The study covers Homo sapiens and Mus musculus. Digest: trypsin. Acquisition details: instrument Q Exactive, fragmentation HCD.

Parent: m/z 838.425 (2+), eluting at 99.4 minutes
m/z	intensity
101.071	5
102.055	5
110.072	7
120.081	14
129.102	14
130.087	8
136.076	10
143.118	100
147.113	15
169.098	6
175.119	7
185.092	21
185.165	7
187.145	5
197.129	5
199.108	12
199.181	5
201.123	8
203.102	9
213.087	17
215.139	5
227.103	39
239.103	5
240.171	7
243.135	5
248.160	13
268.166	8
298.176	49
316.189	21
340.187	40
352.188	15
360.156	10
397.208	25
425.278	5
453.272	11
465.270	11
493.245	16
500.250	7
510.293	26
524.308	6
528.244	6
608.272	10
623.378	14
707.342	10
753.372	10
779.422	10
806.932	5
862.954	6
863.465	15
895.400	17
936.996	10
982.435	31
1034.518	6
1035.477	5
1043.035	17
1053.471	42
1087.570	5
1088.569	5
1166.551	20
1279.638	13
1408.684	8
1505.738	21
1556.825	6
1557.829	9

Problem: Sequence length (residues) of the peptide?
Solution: A total of 15 residues.

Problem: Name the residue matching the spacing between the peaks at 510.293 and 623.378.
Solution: The spacing of 113.085 matches leucine or isoleucine (L/I), whose residue mass is 113.084.

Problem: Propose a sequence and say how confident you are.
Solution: (+57.02)-IPELLASGMVDNMTK
Estimated confidence: 85%
Alternatives: another sequence or form 15%

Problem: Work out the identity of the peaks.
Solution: 147.11 y1 | 248.16 y2 | 493.25 y4 | 608.27 y5 | 707.34 y6 | 895.40 y8 | 982.44 y9 | 1053.47 y10 | 1166.55 y11 | 1279.64 y12 | 1408.68 y13 | 1505.74 y14 | 753.37 y14²⁺ | 268.17 b2 | 397.21 b3 | 510.29 b4 | 623.38 b5 | 129.10 y1-H2O | 130.09 y1-NH3 | 143.12 a1 | 240.17 a2 | 199.11 int PE-CO | 215.14 int EL-CO | 227.10 int PE | 243.14 int EL | 340.19 int PEL | 453.27 int PELL | 524.31 int PELLA | 102.06 imm(E)

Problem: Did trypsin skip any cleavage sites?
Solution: It has none.

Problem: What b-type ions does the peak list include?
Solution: b2, b3, b4 and b5.

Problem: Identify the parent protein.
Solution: Leukocyte elastase inhibitor (SERPINB1, P30740, Homo sapiens), residues 144 to 158.

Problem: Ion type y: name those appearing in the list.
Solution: y1, y2, y4, y5, y6, y8, y9, y10, y11, y12, y13 and y14.